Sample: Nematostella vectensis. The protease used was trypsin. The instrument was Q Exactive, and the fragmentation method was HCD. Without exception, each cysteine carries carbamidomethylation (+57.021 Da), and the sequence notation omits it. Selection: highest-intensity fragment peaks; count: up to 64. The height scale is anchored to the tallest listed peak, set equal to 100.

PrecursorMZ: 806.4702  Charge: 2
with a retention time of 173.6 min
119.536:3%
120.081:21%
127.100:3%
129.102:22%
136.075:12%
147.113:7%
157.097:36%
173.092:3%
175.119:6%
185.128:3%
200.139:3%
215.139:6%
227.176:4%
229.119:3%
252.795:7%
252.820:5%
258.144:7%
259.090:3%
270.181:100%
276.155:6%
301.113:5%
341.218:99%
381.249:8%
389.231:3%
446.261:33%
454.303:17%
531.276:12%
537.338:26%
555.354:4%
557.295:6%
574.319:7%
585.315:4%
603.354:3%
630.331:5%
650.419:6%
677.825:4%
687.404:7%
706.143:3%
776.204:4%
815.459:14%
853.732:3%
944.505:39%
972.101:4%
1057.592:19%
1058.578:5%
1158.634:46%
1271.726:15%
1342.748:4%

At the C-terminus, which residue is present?
That is lysine (K).

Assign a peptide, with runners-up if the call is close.
(+43.01)-LLAITIEQLQGLEK
P(correct): 90%

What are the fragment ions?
{"147.113": "y1 +K", "276.155": "y2 +E", "446.261": "y4 +GL", "574.319": "y5 +Q", "687.404": "y6 +L", "815.459": "y7 +Q", "944.505": "y8 +E", "1057.592": "y9 +I", "1158.634": "y10 +T", "1271.726": "y11 +I", "1342.748": "y12 +A", "157.097": "b1 +(+43.01)-L", "270.181": "b2 +L", "341.218": "b3 +A", "454.303": "b4 +I", "555.354": "b5 +T", "258.144": "y2-H2O", "557.295": "y5-NH3", "537.338": "b5-H2O", "650.419": "b6-H2O", "129.102": "a1", "185.128": "int. LA", "215.139": "int. IT"}

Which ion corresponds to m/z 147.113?
The peak at m/z 147.113 is y1: the last residue (K), charge 1+.

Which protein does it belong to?
Signal transducer and activator of transcription (NEMVEDRAFT_v1g241935, A7S084), residues 65 to 78.

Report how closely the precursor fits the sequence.
With a calculated m/z of 806.4694, the error comes to +0.9 ppm.

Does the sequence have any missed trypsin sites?
Zero.